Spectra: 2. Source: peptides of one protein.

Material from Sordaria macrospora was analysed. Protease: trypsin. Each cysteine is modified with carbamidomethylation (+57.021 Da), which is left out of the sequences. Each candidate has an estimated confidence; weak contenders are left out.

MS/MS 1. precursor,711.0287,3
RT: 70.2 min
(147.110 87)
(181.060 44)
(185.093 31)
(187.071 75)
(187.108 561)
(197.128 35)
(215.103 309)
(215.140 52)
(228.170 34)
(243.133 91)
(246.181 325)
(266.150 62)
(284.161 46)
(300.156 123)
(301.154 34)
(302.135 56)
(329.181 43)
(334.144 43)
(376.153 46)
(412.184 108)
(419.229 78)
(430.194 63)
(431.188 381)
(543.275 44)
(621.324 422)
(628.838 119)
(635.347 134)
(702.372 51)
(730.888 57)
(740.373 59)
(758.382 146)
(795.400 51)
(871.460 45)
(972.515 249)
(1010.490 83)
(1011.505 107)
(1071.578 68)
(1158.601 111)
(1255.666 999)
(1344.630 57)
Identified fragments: 147.110 -> y1+, 185.093 -> PS internal, 187.071 -> EG internal, 187.108 -> a2+, 197.128 -> TL-H2O internal, 215.103 -> b2+, 215.140 -> TL internal, 228.170 -> y2-H2O+, 243.133 -> IE internal, 246.181 -> y2+, 266.150 -> PSV-H2O internal, 284.161 -> PSV internal, 300.156 -> IEG internal, 302.135 -> b3+, 329.181 -> SQI internal, 412.184 -> b4-H2O+, 430.194 -> b4+, 543.275 -> b5+, 621.324 -> y5+, 635.347 -> PSVTLH internal, 740.373 -> y6-H2O+, 758.382 -> y6+, 795.400 -> b15-H2O++, 871.460 -> y7+, 972.515 -> y8+, 1071.578 -> y9+, 1158.601 -> y10+, 1255.666 -> y11+
Rank 1: DVSQIEGFPSVTLHPYDVK 99%

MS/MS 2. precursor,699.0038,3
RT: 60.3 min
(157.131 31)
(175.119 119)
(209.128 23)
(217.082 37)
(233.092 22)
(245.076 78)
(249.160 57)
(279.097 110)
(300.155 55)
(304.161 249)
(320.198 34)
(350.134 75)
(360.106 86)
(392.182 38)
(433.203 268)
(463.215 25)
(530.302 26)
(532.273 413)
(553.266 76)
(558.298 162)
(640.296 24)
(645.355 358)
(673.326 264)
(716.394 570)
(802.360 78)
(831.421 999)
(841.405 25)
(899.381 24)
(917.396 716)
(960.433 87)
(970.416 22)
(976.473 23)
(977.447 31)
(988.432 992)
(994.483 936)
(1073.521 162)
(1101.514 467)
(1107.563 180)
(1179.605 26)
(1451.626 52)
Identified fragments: 175.119 -> y1+, 217.082 -> DE-CO internal, 245.076 -> DE internal, 279.097 -> YD internal, 300.155 -> DAL internal, 304.161 -> y2+, 350.134 -> YDA internal, 360.106 -> DED internal, 392.182 -> LYD internal, 433.203 -> y3+, 463.215 -> DALY internal, 530.302 -> a6+, 532.273 -> y4+, 558.298 -> b6+, 645.355 -> y5+, 673.326 -> b7+, 716.394 -> y6+, 802.360 -> b8+, 831.421 -> y7+, 899.381 -> b9-H2O+, 917.396 -> b9+, 960.433 -> a10+, 970.416 -> b10-H2O+, 976.473 -> y8-H2O+, 988.432 -> b10+, 994.483 -> y8+, 1073.521 -> a11+, 1101.514 -> b11+, 1107.563 -> y9+
Rank 1: GRGTSVDEDALYDALVEER 99%

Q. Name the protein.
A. D-isomer specific 2-hydroxyacid dehydrogenase NAD-binding domain-containing protein (SMACR_09303, A0A8S8ZUD4).

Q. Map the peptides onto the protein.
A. DVSQIEGFPSVTLHPYDVK (39-57), GRGTSVDEDALYDALVEER (263-281).

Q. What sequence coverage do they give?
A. 11%, that is 38 of 342 residues.